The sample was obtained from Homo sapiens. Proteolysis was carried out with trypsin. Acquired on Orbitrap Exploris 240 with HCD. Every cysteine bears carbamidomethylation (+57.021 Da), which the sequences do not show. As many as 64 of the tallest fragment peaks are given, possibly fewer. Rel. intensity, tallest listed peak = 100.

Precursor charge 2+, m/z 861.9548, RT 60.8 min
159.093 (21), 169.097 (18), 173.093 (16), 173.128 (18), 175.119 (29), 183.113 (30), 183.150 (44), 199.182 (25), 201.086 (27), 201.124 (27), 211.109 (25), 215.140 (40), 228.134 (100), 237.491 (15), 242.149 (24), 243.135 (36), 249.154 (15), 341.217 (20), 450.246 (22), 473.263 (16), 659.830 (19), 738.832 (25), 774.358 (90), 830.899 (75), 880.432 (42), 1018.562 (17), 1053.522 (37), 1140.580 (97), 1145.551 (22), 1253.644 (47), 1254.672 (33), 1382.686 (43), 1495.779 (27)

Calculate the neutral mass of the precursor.
1721.895 Da, i.e. (m/z − 1.00728) × 2.

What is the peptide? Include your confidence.
1. LNIEISDEFLVQFR, probability 0.99

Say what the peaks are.
  228.134 b2
  1140.580 y9
  1253.644 y10
  1382.686 y11
  1053.522 y8
  175.119 y1
  1495.779 y12
  211.109 b2-NH3
  450.246 y3
  341.217 b3

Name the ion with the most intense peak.
Peak m/z 228.134 -> b2: the first 2 residues (LN), charge 1+.

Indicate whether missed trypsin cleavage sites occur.
No missed sites.